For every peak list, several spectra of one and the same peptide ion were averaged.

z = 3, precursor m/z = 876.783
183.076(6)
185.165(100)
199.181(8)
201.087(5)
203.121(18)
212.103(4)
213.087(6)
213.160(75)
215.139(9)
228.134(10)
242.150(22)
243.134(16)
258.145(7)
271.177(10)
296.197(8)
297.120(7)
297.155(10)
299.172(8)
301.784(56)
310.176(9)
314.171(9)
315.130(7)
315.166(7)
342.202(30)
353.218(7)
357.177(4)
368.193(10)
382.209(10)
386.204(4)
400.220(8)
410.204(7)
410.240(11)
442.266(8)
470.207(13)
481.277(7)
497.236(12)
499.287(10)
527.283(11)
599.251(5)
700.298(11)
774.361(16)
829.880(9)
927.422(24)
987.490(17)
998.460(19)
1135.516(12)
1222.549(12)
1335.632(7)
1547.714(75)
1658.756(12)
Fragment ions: y(2) +YK = 310.176 | y(3) +C[+57.0215] = 470.207 | y(4) +E = 599.251 | y(5) +T = 700.298 | y(8) +GGI = 927.422 | y(9) +A = 998.460 | y(10) +H = 1135.516 | y(11) +S = 1222.549 | y(12) +L = 1335.632 | y(14) +PD = 1547.714 | y(14)^2 = 774.361 | b(2) +VL = 213.160 | b(3) +E = 342.202 | b(6) +AGG = 527.283 | y(15)-NH3 = 1658.756 | y(15)-NH3^2 = 829.880 | a(2) = 185.165 | a(6) = 499.287 | internal EA-H2O = 183.076 | internal EA = 201.087 | internal PD = 213.087 | internal IT = 215.139 | internal GGI = 228.134 | internal LQ = 242.150 | internal LE = 243.134 | internal GIS = 258.145 | internal AGGI = 299.172 | internal LEA = 314.171 | internal EAGG = 315.130 | internal GGIS = 315.166 | internal SILQ = 442.266
Proposed sequence: VLEAGGISILQPDLSHAGGITEC[+57.0215]YK
Assignment confidence: 0.99
Could also be: none close
Mods: carbamidomethylation on C23
Molecular formula: C115H186N30O38S
Calculated monoisotopic mass: 2627.3265 Da
Backbone bonds with an ion: 13 of 24
Source protein: D-galactonate dehydratase (dgoD, Q6BF17)
Protein positions: 246-270
Organism: Escherichia coli
Residues whose order the peaks leave open: V1-L2, A4-G6, I7-Q11, P12-D13, G18-I20, Y24-K25

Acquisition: Source species: Escherichia coli. Tandem mass spectra were obtained by HCD.